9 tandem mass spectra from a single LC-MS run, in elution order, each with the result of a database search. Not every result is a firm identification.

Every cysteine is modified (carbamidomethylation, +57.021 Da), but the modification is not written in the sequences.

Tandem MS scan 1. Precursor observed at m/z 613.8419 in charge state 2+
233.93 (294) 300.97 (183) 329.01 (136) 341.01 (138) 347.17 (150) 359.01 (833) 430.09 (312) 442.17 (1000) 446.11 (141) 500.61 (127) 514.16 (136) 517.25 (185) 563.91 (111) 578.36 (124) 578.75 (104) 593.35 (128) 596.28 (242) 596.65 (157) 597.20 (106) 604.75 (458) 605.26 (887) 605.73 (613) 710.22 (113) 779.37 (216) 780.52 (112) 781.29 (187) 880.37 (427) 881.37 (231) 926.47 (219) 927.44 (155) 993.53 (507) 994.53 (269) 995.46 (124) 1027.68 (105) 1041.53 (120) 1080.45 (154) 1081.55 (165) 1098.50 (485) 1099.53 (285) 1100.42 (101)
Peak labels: 233.93 y2 +SK, 347.17 y3 +I, 446.11 y4 +V, 517.25 y5 +A, 779.37 y7 +YV, 926.47 y8 +F, 1041.53 y9 +D, 1098.50 y10 +G, 300.97 b3 +KGD, 710.22 b6 +FYV, 781.29 b7 +A, 880.37 b8 +V, 993.53 b9 +I, 1080.45 b10 +S, 430.09 b4-H2O, 604.75 precursor-H2O++, 605.73 precursor-NH3++, 780.52 y7 M+1, 881.37 b8 M+1, 927.44 y8 M+1, 994.53 b9 M+1, 1099.53 y10 M+1
Plausible peptides:
#1 KGDFYVAVISK: 0.99
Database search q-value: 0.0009

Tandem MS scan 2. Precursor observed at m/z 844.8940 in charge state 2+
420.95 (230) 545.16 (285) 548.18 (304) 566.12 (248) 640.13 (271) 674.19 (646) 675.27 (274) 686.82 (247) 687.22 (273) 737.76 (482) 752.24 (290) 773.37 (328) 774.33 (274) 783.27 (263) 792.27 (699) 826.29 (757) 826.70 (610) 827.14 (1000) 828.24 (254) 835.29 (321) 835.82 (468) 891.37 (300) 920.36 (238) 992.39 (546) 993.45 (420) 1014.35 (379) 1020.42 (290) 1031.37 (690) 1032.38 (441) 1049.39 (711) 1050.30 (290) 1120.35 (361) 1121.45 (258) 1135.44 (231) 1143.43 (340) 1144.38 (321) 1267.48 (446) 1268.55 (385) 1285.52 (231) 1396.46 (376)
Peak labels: 674.19 y6, 773.37 y7 +V, 920.36 y8 +M(+15.99), 1049.39 y9 +E, 1120.35 y10 +A, 1267.48 y11 +F, 1396.46 y12 +E, 420.95 b3 +YQE, 1014.35 b8, 835.29 precursor-H2O++, 675.27 y6 M+1, 1050.30 y9 M+1, 1121.45 y10 M+1, 1268.55 y11 M+1
Plausible peptides:
#1 YQEFAEM(+15.99)VNNSALR at M+1: 0.99
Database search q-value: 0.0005

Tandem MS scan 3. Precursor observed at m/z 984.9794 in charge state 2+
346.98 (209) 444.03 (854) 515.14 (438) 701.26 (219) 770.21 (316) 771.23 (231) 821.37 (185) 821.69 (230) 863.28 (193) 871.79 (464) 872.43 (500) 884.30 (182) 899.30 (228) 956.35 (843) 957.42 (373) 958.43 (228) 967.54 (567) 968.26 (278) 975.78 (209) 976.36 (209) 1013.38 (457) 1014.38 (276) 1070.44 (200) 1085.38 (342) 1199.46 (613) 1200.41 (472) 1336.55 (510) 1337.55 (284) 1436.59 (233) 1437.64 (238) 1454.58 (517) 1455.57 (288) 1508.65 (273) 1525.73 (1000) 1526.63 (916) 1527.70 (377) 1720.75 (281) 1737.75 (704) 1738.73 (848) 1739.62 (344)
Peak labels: 346.98 y3 +N(+0.98)GR, 444.03 y4 +P, 515.14 y5 +A, 701.26 y6 +W, 899.30 y8 +PT, 956.35 y9 +G, 1085.38 y10 +E, 1199.46 y11 +N, 1336.55 y12 +H, 821.69 y15++ +TGF, 871.79 y16++ +T, 770.21 b7, 884.30 b8 +N, 1013.38 b9 +E, 1070.44 b10 +G, 1454.58 b13 +PTW, 1525.73 b14 +A, 1737.75 b16 +PN(+0.98), 1436.59 b13-H2O, 1437.64 b13-NH3, 1508.65 b14-NH3, 1720.75 b16-NH3, 863.28 y16-H2O++ or y16-NH3++, 975.78 precursor-H2O++, 957.42 y9 M+1, 1014.38 b9 M+1, 1200.41 y11 M+1, 1337.55 y12 M+1, 1455.57 b13 M+1, 1526.63 b14 M+1, 1738.73 b16 M+1
Plausible peptides:
#1 ILTTGFHNEGPTWAPN(+0.98)GR: 0.98
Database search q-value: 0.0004

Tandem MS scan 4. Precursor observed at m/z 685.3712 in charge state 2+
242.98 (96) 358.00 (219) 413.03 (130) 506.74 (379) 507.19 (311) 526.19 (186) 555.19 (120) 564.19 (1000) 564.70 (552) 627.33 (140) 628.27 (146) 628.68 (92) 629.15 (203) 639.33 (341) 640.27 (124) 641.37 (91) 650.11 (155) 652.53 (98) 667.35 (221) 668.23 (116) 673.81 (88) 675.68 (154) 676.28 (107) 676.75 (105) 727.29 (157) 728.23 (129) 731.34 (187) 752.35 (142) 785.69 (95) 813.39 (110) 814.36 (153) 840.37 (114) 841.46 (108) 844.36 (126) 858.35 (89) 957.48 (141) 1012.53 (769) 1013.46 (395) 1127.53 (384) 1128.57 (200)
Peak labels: 413.03 y3 +HEK, 526.19 y4 +I, 639.33 y5 +L, 752.35 y6 +I, 1012.53 y8 +PY, 506.74 y8++, 1127.53 y9 +D, 564.19 y9++, 628.68 y10++ +E, 242.98 b2 +LE, 358.00 b3 +D, 731.34 b6 +PYI, 844.36 b7 +L, 957.48 b8 +I, 676.28 precursor-H2O++, 640.27 y5 M+1, 1013.46 y8 M+1, 1128.57 y9 M+1
Plausible peptides:
#1 LEDPYILIHEK: 0.75
#2 LEDPYILLHEK: 0.20

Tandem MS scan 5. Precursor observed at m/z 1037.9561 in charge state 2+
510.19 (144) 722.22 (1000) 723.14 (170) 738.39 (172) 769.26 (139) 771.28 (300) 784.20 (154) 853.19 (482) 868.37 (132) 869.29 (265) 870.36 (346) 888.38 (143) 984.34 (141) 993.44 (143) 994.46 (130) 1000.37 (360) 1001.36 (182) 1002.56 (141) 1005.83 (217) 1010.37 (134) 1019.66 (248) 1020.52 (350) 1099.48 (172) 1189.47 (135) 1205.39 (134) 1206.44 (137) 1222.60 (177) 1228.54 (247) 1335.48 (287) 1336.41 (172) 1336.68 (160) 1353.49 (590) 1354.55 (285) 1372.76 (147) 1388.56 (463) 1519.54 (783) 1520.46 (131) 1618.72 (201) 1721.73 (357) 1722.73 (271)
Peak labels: 510.19 y5, 722.22 y7 +PD, 853.19 y8 +M, 1000.37 y9 +M(+15.99), 1099.48 y10 +V, 1228.54 y11 +E, 1388.56 y12 +C, 1519.54 y13 +M, 1618.72 y14 +V, 1222.60 b11, 1353.49 b12 +M, 1721.73 b16, 1205.39 b11-NH3, 1335.48 b12-H2O, 723.14 y7 M+1, 1001.36 y9 M+1, 1336.41 b12-H2O M+1, 1354.55 b12 M+1, 1520.46 y13 M+1, 1722.73 b16 M+1
Plausible peptides:
#1 TNGALVMCEVM(+15.99)MPDGVTPH: 0.65
#2 TNGALVMCEVMM(+15.99)PDGVTPH: 0.30

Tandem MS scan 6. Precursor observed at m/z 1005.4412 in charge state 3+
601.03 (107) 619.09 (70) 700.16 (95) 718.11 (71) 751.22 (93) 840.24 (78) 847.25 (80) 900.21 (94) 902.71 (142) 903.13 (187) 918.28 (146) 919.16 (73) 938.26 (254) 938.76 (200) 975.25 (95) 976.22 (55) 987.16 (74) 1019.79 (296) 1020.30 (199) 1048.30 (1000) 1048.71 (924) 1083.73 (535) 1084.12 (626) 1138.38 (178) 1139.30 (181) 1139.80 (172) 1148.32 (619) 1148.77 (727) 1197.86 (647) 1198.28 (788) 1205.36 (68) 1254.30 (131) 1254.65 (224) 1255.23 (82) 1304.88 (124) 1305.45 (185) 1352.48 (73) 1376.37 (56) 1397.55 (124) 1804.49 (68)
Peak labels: 1020.30 y18++, 975.25 b8, 1148.77 b19++, 1198.28 b20++ +V, 1084.12 b17++ or y19++, 1397.55 b24-NH3++ or b24-H2O++, 976.22 b8 M+1
Plausible peptides:
#1 TFDNTMHQFMHWVYTNNGAVTDAEGK: 0.25
#2 other: 0.75

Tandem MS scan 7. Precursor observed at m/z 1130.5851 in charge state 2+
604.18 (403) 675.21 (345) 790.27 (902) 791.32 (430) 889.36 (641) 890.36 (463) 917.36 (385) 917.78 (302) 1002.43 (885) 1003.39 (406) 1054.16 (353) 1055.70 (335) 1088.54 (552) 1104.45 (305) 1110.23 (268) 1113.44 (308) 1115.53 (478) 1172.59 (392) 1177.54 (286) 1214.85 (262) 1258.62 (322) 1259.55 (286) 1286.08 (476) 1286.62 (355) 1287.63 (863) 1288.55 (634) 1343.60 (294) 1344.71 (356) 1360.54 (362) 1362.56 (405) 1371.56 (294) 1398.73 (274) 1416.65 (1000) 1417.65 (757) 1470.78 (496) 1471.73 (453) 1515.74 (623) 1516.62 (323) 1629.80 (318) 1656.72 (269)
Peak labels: no ion series assigned
Plausible peptides: no confident match

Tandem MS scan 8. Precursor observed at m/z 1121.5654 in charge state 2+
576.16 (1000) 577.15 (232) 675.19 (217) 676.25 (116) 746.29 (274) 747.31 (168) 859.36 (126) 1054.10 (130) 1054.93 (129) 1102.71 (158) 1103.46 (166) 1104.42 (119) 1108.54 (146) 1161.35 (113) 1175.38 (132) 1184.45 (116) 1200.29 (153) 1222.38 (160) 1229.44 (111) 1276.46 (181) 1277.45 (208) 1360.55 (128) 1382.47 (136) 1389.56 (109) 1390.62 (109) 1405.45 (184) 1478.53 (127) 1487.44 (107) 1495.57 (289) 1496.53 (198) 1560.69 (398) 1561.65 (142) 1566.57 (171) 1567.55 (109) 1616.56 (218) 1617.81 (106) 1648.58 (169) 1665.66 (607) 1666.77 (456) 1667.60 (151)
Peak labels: 576.16 y6, 675.19 y7 +V, 746.29 y8 +A, 859.36 y9 +I, 1161.35 y12 +CAA, 1276.46 y13 +D, 1389.56 y14 +L, 1478.53 b13-H2O, 1648.58 b15-H2O, 577.15 y6 M+1, 676.25 y7 M+1, 747.31 y8 M+1, 1390.62 y14 M+1
Plausible peptides:
#1 YTNFVN(+0.98)LLDCAAIAVPAGFGK: 0.60
#2 YTN(+0.98)FVNLLDCAAIAVPAGFGK: 0.15
#3 YTNFVNLLDCAAIAVPAGFGK at M+1: 0.05
#4 other: 0.20

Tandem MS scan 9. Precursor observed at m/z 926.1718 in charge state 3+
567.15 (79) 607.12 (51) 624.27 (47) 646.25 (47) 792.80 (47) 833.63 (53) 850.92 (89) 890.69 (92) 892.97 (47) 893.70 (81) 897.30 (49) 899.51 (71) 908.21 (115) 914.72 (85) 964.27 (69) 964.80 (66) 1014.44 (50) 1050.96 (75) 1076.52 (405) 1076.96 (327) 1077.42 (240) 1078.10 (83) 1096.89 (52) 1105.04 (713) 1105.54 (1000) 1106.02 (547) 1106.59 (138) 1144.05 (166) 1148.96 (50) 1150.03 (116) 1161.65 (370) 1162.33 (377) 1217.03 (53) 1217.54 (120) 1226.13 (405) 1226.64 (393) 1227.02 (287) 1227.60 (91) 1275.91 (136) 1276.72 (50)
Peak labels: 646.25 y6, 792.80 y14++, 892.97 y16++ +LS, 964.27 y18++ +AA, 1076.52 y20++ +PQ, 1105.54 y21++ +G, 1161.65 y22++ +L, 1226.13 y23++ +E, 1275.91 y24++ +V, 850.92 y24+++, 567.15 b6, 624.27 b7 +G
Plausible peptides:
#1 GPAVELGPQAALSFSLVLHELVTNANK at M+1: 0.85
#2 other: 0.15
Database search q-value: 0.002

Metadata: The sample analysed here came from Rhizobium cf. leguminosarum. The study examines how Rhizobium leguminosarum metabolises sulfoquinovose by comparing whole-cell proteomes of cultures grown with and without sulfoquinovose. Five biological replicates per growth condition were analysed by label-free quantification. Whole-cell lysates in SDS buffer, acetone precipitation, urea/thiourea resuspension, TCEP reduction, chloroacetamide alkylation, overnight trypsin digestion, C18 StageTip cleanup; label-free DDA on LTQ Orbitrap Elite. Sample details: material: whole cell lysate; treatment: sulfoquinovose. Protein cleavage by trypsin. Tandem mass spectra were obtained on LTQ Orbitrap Elite by means of CID fragmentation. Fragment m/z values are accurate only to about 0.5.